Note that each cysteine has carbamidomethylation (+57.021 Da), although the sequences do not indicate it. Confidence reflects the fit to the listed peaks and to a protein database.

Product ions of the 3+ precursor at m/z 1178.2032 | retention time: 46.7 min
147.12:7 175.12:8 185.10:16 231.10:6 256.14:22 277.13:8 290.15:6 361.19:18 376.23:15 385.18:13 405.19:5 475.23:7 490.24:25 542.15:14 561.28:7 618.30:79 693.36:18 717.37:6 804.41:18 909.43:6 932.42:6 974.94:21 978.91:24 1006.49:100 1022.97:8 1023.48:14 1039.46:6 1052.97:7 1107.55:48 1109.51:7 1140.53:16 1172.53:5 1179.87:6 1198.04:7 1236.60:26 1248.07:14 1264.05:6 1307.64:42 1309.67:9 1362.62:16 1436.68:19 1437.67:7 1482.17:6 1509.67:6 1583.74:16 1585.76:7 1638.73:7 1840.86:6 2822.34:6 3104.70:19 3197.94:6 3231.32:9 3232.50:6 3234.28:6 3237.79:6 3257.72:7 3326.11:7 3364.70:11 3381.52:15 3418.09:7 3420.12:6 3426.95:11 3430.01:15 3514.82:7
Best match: none found
Measured neutral mass: 3531.588 Da

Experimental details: Source organism: Homo sapiens. MS/MS fragmentation: HCD.